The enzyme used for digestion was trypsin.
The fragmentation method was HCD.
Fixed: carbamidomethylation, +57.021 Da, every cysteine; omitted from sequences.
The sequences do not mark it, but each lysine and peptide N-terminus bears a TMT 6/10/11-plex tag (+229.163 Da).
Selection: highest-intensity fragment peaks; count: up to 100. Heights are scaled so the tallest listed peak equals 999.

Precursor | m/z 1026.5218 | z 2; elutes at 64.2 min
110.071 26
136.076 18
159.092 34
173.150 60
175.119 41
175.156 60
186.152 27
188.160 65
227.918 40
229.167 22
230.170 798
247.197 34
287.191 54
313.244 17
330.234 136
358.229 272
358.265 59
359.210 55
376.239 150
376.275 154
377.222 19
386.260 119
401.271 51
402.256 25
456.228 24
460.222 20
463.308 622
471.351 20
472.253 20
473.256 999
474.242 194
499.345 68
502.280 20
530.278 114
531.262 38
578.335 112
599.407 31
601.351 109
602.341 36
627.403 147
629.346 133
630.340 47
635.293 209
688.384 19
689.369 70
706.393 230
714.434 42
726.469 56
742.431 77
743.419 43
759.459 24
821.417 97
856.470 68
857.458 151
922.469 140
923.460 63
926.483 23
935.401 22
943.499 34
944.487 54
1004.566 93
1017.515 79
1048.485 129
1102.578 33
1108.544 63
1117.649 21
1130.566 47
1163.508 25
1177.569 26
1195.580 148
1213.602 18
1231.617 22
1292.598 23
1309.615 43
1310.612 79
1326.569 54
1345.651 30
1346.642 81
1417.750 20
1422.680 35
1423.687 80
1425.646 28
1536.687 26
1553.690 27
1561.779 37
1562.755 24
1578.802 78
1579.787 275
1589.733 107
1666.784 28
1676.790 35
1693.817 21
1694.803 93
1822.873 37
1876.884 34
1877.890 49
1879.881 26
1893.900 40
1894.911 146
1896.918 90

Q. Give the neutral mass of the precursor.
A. Evaluating 2 × (m/z − 1.00728) gives 2051.029 Da.

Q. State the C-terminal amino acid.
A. R, that is, arginine.

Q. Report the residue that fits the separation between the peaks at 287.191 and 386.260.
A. The spacing comes out at 99.069. That corresponds to valine (V), residue mass 99.068.

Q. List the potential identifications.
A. GVIQVYDLGQDGQGMSR
Confidence in the match: 99%
Alternatives: none in contention

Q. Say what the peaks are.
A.
- 136.076: imm(Y)
- 175.119: y1+
- 230.170: intact tag
- 287.191: b1+
- 358.265: a2+
- 386.260: b2+
- 471.351: a3+
- 499.345: b3+
- 599.407: a4+
- 627.403: b4+
- 635.293: y6+
- 726.469: b5+
- 935.401: y9+
- 1004.566: b7+
- 1017.515: parent-H2O++
- 1048.485: y10+
- 1117.649: b8+
- 1163.508: y11+
- 1326.569: y12+
- 1417.750: b11+
- 1425.646: y13+
- 1536.687: y14-NH3+
- 1553.690: y14+
- 1666.784: y15+

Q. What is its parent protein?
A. Nuclear pore complex protein Nup155 (NUP155, O75694), residues 298 to 314.

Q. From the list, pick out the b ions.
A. b1, b2, b3, b4, b5, b7, b8 and b11.